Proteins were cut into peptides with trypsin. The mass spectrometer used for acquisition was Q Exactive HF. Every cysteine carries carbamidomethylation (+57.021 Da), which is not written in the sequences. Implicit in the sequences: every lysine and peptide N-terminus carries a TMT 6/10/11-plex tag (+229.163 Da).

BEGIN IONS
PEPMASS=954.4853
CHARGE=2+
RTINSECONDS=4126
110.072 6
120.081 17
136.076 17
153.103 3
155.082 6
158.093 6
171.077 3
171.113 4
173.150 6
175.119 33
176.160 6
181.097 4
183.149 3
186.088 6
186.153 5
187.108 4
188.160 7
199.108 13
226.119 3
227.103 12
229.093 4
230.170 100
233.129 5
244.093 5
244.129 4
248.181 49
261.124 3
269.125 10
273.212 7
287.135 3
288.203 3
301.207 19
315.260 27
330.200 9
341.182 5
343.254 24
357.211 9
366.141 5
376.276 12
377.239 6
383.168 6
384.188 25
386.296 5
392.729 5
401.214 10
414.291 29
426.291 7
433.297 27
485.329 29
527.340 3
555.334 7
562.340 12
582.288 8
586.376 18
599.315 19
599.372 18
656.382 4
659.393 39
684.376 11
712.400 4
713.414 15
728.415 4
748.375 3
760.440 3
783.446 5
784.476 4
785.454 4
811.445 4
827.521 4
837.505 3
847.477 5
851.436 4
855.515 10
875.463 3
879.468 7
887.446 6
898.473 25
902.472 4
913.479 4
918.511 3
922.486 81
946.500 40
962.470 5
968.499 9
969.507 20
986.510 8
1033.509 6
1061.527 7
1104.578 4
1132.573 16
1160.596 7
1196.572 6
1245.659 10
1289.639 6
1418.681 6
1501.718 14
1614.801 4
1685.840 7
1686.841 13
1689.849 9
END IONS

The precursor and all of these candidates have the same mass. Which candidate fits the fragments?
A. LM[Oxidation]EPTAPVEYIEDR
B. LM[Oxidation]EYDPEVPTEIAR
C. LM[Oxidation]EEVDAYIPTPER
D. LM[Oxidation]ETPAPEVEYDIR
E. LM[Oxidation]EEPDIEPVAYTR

C, namely LM[Oxidation]EEVDAYIPTPER. Ion matches (b and y): 4 for A, 5 for B, 15 for C, 5 for D and 6 for E.

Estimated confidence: 99%
Interpreted peaks: 230.170 is cleaved tag, 922.486 is precursor-CH4SO^2, 946.500 is y8, 175.119 is y1, 315.260 is a1, 384.188 is y3-NH3, 898.473 is b6-CH4SO, 343.254 is b1, 969.507 is b7-CH4SO, 599.315 is y5, 136.076 is imm Y, 1132.573 is b8-CH4SO, 1501.718 is y13-CH4SO, 684.376 is b4-CH4SO, 1245.659 is b9-CH4SO, 401.214 is y3, 582.288 is y5-NH3, 1061.527 is y9, 555.334 is b3-CH4SO, 1160.596 is y10, 426.291 is b2-CH4SO, 1289.639 is y11, 1033.509 is b7, 158.093 is y1-NH3, 1418.681 is y12, 1196.572 is b8, 962.470 is b6, 783.446 is b5-CH4SO, 712.400 is y6, 748.375 is b4, 875.463 is y7, 287.135 is y2-NH3